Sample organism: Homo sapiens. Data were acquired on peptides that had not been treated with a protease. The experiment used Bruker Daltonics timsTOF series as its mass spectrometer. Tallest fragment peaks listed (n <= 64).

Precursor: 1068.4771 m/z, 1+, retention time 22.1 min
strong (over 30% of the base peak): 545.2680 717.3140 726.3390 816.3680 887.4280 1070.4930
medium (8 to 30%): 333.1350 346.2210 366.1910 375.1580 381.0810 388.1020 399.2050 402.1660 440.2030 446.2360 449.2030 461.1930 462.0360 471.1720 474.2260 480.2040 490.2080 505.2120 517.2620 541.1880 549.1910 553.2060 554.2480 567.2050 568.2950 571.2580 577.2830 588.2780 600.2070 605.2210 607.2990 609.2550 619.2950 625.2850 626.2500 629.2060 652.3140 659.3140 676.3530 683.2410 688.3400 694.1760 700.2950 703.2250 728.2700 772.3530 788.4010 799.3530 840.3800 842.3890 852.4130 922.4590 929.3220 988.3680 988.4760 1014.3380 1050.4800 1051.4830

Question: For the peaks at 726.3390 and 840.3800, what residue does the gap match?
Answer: Subtraction gives 114.0410, which matches the residue mass of asparagine (N) (114.0429).

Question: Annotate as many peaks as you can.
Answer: 726.3390 -> y7, 840.3800 -> y8 +N, 440.2030 -> b4, 554.2480 -> b6 +GG, 717.3140 -> b7 +Y, 816.3680 -> b8 +V, 887.4280 -> b9 +A, 480.2040 -> b5-NH3, 700.2950 -> b7-NH3, 799.3530 -> b8-NH3, 1050.4800 -> p-H2O, 1051.4830 -> p-NH3, 375.1580 -> internal PGGY, 474.2260 -> internal PGGYV, 545.2680 -> internal PGGYVA

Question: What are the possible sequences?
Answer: VENPGGYVAY (fairly confident, 90%)

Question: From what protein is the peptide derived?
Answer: Transferrin receptor protein 1 (TFRC, P02786), residues 213 to 222.

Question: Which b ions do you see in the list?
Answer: b4, b6, b7, b8 and b9.

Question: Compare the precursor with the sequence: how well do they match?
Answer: The calculated m/z comes out at 1068.4997, for an error of -21.1 ppm.